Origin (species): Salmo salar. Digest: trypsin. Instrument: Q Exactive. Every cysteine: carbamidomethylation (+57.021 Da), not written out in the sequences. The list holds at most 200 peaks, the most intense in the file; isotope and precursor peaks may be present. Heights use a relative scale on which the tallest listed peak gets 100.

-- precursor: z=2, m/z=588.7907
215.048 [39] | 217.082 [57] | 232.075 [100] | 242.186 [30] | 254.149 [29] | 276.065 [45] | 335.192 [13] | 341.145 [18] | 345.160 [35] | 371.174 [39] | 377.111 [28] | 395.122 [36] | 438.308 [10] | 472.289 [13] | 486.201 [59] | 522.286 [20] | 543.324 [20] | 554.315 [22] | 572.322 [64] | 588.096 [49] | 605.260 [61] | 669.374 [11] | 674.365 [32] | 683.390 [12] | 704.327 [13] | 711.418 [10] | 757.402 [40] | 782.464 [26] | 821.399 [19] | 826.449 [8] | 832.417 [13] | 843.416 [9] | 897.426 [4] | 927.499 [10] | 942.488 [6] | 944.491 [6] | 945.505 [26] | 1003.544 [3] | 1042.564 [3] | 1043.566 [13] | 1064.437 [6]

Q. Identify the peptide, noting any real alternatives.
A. ACIKVPLCDT
Match confidence: very strong

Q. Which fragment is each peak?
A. 232.075 is b2, 572.322 is b5, 605.260 is y5, 486.201 is int(PLCD), 217.082 is y2-18, 276.065 is int(CD), 371.174 is int(PLC), 395.122 is y3, 345.160 is b3, 242.186 is int(IK), 377.111 is y3-18, 945.505 is y8, 782.464 is b7, 554.315 is b5-18, 832.417 is y7, 704.327 is y6, 335.192 is b6(2+), 669.374 is b6, 927.499 is y8-18, 438.308 is int(IKVP), 942.488 is b8

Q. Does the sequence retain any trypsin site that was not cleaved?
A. Uncut after K4; total 1.

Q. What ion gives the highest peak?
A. m/z 232.075: b2, the first 2 residues (AC), charge 1+.

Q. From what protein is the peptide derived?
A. Properdin (LOC106566833, A0A1S3LII4), residues 438 to 447.

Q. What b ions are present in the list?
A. b2, b3, b5, b6, b7 and b8.